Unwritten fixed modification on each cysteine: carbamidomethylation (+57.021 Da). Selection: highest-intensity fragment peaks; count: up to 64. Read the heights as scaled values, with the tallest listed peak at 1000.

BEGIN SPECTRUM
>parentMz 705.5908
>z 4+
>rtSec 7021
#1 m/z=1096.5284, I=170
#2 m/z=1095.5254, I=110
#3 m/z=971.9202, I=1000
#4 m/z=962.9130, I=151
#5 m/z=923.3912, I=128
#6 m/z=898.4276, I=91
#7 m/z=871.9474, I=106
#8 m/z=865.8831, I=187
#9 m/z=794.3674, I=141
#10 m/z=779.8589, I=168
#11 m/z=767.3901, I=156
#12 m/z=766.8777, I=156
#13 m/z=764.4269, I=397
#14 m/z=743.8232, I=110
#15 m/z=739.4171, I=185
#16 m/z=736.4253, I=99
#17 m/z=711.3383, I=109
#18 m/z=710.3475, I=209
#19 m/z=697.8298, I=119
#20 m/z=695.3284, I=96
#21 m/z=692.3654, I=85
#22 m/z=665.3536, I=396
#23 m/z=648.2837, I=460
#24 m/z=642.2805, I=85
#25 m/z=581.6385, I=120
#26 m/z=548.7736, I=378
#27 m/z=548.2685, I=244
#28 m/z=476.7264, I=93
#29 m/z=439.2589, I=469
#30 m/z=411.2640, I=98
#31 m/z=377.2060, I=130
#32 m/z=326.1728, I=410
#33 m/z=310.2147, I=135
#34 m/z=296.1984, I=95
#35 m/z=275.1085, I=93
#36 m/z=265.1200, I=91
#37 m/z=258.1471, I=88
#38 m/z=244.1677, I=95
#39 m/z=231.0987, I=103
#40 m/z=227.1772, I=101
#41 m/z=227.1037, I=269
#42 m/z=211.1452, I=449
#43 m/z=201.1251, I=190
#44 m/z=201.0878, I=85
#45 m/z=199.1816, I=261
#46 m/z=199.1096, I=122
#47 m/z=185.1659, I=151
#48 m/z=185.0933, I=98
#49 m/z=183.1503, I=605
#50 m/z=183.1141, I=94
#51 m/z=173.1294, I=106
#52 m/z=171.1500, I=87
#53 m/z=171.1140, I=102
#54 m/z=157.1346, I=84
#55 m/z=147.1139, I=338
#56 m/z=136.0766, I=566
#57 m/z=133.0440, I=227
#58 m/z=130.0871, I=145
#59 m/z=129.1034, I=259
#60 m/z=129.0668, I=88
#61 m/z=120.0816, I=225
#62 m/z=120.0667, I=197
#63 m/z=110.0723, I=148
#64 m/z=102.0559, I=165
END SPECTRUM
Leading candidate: PIVEPEVIPDGDHDLEHCQYVTEK
Est. probability: 0.99
Modifications: only the fixed ones | Molecular formula: C123H187N31O43S | Precursor error: +7.8 ppm | Intensity explained: 66% | Bond coverage: 12 of 23 | Protein: Fructose-bisphosphate aldolase B (ALDOB, P05062) | Position in protein: 185-208 | Species: Homo sapiens | Stretches of unproven order: P1-I2, P5-E6, G11-D12, H13-C18, Q19-V21, T22-E23
Assigned peaks:
- immonium E, 102.0559
- immonium H, 110.0723
- y1-H2O+, 129.1034
- y1-NH3+, 130.0871
- immonium C(cam), 133.0440
- immonium Y, 136.0766
- y1+, 147.1139
- internal VT-CO, 173.1294
- internal VT-H2O, 183.1141
- a2+, 183.1503
- internal EP-CO, 199.1096
- internal VT, 201.1251
- b2+, 211.1452
- internal EP, 227.1037
- internal TE, 231.0987
- y2-H2O+, 258.1471
- b3+, 310.2147
- internal VEP, 326.1728
- y3+, 377.2060
- a4+, 411.2640
- b4+, 439.2589
- y16+++, 648.2837
- b6+, 665.3536
- a7+, 736.4253
- b7+, 764.4269
- y6+, 767.3901
- y12++, 779.8589
- y20+++, 794.3674
- y14++, 865.8831
- y15++, 923.3912
- y16-H2O++, 962.9130
- y16++, 971.9202

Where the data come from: The sample comes from Homo sapiens. The sample: method: Q Exactive, LC-MS/MS. The data were collected using HCD fragmentation.